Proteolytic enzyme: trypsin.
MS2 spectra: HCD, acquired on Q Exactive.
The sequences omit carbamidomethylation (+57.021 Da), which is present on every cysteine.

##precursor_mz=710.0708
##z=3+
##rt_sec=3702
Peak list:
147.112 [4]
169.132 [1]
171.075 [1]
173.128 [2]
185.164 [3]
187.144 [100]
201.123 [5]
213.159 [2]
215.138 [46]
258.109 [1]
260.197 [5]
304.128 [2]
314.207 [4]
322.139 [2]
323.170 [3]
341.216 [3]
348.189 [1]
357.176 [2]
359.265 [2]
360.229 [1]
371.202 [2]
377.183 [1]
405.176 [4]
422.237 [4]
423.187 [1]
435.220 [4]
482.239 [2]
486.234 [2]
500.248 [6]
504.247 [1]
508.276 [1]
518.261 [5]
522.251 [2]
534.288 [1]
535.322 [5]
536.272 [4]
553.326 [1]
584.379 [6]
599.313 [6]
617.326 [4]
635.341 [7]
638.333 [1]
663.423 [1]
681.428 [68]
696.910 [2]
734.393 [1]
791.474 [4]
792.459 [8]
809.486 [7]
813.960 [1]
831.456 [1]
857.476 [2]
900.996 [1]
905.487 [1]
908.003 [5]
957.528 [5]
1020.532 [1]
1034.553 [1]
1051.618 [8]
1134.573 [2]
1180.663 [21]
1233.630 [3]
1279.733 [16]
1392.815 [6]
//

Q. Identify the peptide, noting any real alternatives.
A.
1. TLVTSSFLVEK[GG]QPPQVLK (confident)

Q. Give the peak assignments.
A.
147.112 → y1
173.128 → internal VT-CO
185.164 → internal LV-CO
187.144 → a2
201.123 → internal VT
213.159 → internal LV
215.138 → b2
260.197 → y2
304.128 → internal SSF-H2O
314.207 → b3
322.139 → internal SSF
323.170 → internal QPP
341.216 → y6²⁺
348.189 → internal SFL
359.265 → y3
360.229 → internal FLV
371.202 → internal K[GG]Q
422.237 → internal PPQV
423.187 → internal TSSF
435.220 → internal SSFL
500.248 → internal EK[GG]Q
535.322 → internal PPQVL
584.379 → y5
599.313 → internal VEK[GG]Q
681.428 → y6
696.910 → y11²⁺
792.459 → y7-NH3
809.486 → y7
813.960 → y13²⁺
831.456 → b8-H2O
857.476 → y14²⁺
908.003 → y15²⁺
957.528 → y16²⁺
1051.618 → y8
1180.663 → y9
1279.733 → y10
1392.815 → y11

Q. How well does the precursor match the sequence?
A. That is an error of -1.6 ppm, since the calculated m/z is 710.0719.

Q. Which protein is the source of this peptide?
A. Signal transducer and transcription activator 6 (Stat6, P52633), residues 267 to 284.

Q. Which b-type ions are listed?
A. b2 and b3.

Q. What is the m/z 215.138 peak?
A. The ion at m/z 215.138 is b2, corresponding to the first 2 residues (TL), charge 1+.